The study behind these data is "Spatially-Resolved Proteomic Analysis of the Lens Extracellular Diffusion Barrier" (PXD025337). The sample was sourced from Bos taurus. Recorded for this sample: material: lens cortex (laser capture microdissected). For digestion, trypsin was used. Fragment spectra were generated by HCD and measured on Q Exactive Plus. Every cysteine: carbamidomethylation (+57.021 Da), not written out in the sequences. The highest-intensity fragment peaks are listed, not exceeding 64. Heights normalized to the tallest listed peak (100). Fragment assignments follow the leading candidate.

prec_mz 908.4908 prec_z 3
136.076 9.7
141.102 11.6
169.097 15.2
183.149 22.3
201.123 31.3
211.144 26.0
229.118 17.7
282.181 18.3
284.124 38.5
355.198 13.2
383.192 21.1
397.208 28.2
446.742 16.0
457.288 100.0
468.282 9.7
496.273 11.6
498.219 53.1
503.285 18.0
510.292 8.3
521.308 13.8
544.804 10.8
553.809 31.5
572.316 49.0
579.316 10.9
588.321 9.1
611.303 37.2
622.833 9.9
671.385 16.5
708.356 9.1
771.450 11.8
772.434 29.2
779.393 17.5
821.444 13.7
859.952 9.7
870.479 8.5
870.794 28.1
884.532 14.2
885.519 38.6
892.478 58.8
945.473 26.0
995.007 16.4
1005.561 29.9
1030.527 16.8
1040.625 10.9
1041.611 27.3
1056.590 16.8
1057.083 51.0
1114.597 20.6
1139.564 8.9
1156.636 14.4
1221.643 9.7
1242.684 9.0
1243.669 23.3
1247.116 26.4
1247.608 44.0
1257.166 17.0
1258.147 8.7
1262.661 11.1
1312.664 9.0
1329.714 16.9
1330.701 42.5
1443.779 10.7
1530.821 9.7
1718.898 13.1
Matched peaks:
ion	m/z
internal-PA-CO	141.102
internal-PA	169.097
a2+	183.149
internal-SL	201.123
b2+	211.144
b3+	282.181
internal-PAD	284.124
internal-PADV	383.192
b4+	397.208
y4+	457.288
a5+	468.282
b5+	496.273
internal-PADVD	498.219
y10++	521.308
y5+	572.316
b6+	611.303
y6+	671.385
b7+	708.356
y7+	772.434
b8+	821.444
y17++	859.952
y26+++	870.794
y8+	885.519
b9+	892.478
b10+	1005.561
y10+	1041.611
y21++	1057.083
y22++	1114.597
y11+	1156.636
y24++	1221.643
y12+	1243.669
y25++	1257.166
b13-H2O+	1262.661
y13+	1330.701
y14+	1443.779
y15+	1530.821
y17+	1718.898
Suggested sequence: IPADVDPLAITSSLSSDGVLTVN(+0.98)GPRK (confidence 0.90); else PIADVDPLAITSSLSSDGVLTVN(+0.98)GPRK (confidence 0.05)
The peaks leave doubt about the order of one residue pair.
Precursor error: +4.3 ppm
Explained intensity: 70%
Backbone bonds with an ion: 21 of 26
Protein: Alpha-crystallin B chain (CRYAB, P02510)
Residues the ladder does not order: T11-S12, G18-V19, G24-K27